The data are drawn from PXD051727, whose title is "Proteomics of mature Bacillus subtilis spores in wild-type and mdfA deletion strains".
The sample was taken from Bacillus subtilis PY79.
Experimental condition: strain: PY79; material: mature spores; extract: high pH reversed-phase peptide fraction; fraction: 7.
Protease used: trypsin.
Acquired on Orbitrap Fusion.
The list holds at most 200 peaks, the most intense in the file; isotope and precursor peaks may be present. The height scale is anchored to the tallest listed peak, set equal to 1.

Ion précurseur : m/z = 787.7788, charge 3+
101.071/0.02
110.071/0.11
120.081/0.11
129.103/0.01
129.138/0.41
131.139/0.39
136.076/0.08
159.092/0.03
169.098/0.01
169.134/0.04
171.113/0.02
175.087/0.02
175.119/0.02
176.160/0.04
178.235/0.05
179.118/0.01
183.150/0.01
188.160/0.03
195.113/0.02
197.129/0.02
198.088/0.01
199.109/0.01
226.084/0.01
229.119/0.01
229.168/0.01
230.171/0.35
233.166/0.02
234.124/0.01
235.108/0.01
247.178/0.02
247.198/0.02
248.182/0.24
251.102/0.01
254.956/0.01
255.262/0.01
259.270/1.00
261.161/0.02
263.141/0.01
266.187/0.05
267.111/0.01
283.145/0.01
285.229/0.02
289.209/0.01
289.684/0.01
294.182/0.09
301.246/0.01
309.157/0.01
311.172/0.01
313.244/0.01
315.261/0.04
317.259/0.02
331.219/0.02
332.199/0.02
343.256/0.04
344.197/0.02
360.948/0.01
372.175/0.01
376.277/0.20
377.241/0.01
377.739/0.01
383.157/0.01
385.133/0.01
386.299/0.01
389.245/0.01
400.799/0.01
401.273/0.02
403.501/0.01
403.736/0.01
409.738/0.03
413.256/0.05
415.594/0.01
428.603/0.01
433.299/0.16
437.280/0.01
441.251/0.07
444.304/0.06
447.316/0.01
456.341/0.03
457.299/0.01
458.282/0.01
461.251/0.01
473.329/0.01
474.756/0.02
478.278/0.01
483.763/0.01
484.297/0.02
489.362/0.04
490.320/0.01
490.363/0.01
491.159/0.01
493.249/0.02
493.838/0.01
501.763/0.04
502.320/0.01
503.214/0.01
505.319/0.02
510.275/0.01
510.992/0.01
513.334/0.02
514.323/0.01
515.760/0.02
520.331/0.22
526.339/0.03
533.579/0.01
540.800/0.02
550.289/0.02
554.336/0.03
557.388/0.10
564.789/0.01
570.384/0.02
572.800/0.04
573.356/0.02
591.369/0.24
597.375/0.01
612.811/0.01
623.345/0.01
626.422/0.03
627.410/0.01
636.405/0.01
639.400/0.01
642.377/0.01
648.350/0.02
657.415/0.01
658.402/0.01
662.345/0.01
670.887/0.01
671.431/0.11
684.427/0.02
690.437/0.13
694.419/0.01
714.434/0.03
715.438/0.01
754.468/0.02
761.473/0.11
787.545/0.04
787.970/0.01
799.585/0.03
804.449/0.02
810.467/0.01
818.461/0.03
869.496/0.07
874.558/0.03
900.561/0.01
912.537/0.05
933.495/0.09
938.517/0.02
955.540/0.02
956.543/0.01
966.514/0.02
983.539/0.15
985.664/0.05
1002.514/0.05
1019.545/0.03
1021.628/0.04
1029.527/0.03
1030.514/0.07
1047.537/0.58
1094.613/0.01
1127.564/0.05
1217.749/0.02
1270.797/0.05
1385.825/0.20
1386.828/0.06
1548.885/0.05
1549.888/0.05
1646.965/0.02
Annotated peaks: y1 at 376.277, y2 at 433.299, y3 at 520.331, y4 at 591.369, y5 at 690.437, y6 at 761.473, y7 at 874.558, y8 at 1021.628, y10 at 1217.749, b1 at 331.219, b2 at 444.304, b3 at 557.388, b4 at 671.431, b5 at 818.461, b6 at 933.495, b7 at 1047.537, y3-H2O at 502.320, y4-H2O at 573.356, b5-CH4SO at 754.468, b6-CH4SO at 869.496, b7-CH4SO at 983.539, b7-H2O at 1029.527, b7-NH3 at 1030.514, b8-NH3 at 1127.564, a7 at 1019.545, PPV internal at 294.182, NPP internal at 309.157, FLA internal at 332.199, PVF internal at 344.197, PPVF internal at 441.251, NM[Oxidation]DN internal at 491.159, PPVFL internal at 554.336, imm. F at 120.081, cleaved tag at 230.171, reporter ion at 129.138, reporter ion at 131.139
ID: [TMT6plex]-TLLNM[Oxidation]DNPPVFLAVASGK[TMT6plex] [high]
Theoretical neutral mass: 2360.3179 Da; Cleavages seen: 16 of 17; Protein match: Iron-sulfur cluster carrier protein (salA, P50863); Location: 98-115; Organism: Bacillus subtilis; Observed mass: 2360.315 Da